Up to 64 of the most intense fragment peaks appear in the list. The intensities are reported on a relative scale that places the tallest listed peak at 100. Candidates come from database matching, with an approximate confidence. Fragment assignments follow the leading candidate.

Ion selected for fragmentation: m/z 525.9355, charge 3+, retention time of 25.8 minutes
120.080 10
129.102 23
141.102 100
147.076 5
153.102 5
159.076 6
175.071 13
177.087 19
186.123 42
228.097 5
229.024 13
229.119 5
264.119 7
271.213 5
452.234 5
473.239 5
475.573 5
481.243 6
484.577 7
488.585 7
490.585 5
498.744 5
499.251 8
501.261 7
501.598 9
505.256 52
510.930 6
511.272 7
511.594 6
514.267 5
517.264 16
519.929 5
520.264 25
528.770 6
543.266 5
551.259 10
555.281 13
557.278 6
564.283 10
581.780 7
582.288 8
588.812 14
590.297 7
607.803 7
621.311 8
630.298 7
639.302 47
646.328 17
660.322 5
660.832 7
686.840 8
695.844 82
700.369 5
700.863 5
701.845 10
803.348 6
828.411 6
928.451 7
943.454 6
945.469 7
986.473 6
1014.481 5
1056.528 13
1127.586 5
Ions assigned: y2 (177.087) | y3 (264.119) | y10^2 (517.264) | y12^2 (639.302) | y13^2 (695.844) | b8 (1056.528) | b8^2 (528.770) | b9^2 (557.278) | b12^2 (700.369) | y2-H2O (159.076) | y12-H2O^2 (630.298) | y13-H2O^2 (686.840) | b2-H2O^2 (141.102) | a2 (271.213) | p-H2O^3 (519.929) | internal SS-CO (147.076) | internal SS (175.071) | internal GK (186.123) | internal LD (229.119)
Rank 1: K[Carbamidomethyl]LDELRDEGKASSA (toss-up) or [Carbamidomethyl]-KLDELRDEGKASSA (toss-up)
Protein's organism: Homo sapiens

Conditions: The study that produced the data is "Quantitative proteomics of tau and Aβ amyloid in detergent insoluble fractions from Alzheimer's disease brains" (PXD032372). The sample was obtained from Homo sapiens. Conditions of this sample: material: frontal cortex; clinical group: Alzheimer's disease. The digest was prepared with Lys-N. Fragment spectra were generated by HCD and measured on Orbitrap Eclipse.